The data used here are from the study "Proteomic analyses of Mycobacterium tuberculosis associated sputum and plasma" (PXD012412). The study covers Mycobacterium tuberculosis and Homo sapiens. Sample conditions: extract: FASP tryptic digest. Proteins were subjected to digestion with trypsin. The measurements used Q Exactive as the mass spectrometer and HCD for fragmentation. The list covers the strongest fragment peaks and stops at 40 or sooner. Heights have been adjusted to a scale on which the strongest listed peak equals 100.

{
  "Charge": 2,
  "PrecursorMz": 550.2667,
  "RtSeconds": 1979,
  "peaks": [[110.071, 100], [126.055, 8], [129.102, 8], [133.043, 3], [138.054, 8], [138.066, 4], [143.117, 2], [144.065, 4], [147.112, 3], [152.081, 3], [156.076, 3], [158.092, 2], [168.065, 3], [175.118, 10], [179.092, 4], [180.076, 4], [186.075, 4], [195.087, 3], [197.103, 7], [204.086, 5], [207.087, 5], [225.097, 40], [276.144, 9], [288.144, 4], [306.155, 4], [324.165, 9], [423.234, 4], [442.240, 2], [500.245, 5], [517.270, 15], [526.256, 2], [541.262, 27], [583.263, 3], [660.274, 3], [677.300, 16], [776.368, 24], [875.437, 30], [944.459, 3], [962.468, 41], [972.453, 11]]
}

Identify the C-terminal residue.
Arginine, i.e. R.

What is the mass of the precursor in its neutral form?
1098.519 Da [(m/z − 1.00728) × 2].

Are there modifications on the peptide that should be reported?
Yes. Modification list: carbamidomethylation on C5.

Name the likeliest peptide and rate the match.
HSVVC[Carbamidomethyl]PASSR (confidence 99%)

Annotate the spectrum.
175.118  y1
517.270  y5
677.300  y6
776.368  y7
875.437  y8
962.468  y9
225.097  b2
324.165  b3
423.234  b4
583.263  b5
158.092  y1-NH3
500.245  y5-NH3
660.274  y6-NH3
944.459  y9-H2O
207.087  b2-H2O
306.155  b3-H2O
197.103  a2
541.262  precursor-H2O^2
110.071  immonium H
133.043  immonium C(cam)

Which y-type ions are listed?
y1, y5, y6, y7, y8 and y9.